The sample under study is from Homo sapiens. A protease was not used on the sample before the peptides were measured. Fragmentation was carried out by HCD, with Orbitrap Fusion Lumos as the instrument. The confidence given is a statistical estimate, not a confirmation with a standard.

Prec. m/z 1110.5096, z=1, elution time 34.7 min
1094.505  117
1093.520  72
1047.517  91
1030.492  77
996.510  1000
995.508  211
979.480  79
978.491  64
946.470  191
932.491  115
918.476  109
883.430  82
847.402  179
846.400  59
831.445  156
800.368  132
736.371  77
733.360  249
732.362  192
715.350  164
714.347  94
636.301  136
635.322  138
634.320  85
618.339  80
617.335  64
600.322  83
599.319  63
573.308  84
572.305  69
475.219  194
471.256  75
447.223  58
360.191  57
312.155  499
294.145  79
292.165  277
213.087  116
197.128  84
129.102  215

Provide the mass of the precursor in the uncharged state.
Multiplying (m/z − 1.00728) by 1 gives a neutral mass of 1109.502 Da.

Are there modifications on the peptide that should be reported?
Yes, it has oxidation on M9.

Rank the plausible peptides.
#1 DPVYKENVM[Oxidation] - very high

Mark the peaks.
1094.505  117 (unassigned)
1093.520  72 (unassigned)
1047.517  91 (unassigned)
1030.492  77 (unassigned)
996.510  1000 (unassigned)
995.508  211 (unassigned)
979.480  79 (unassigned)
978.491  64 (unassigned)
946.470  191 (unassigned)
932.491  115 (unassigned)
918.476  109 (unassigned)
883.430  82 (unassigned)
847.402  179 (unassigned)
846.400  59 (b7)
831.445  156 (unassigned)
800.368  132 (unassigned)
736.371  77 (unassigned)
733.360  249 (unassigned)
732.362  192 (b6)
715.350  164 (unassigned)
714.347  94 (b6-H2O)
636.301  136 (y5)
635.322  138 (unassigned)
634.320  85 (unassigned)
618.339  80 (unassigned)
617.335  64 (unassigned)
600.322  83 (unassigned)
599.319  63 (unassigned)
573.308  84 (unassigned)
572.305  69 (y5-CH4SO)
475.219  194 (b4)
471.256  75 (int KENV)
447.223  58 (a4)
360.191  57 (int PVY)
312.155  499 (b3)
294.145  79 (unassigned)
292.165  277 (unassigned)
213.087  116 (b2)
197.128  84 (unassigned)
129.102  215 (unassigned)

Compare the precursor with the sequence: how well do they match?
The calculated value is m/z 1110.5136, and the resulting error is -3.6 ppm.

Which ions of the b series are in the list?
b2, b3, b4, b6 and b7.

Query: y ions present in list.
y5.

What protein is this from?
UDP-glucuronosyltransferase 2B15 (UGT2B15, P54855), residues 436 to 444.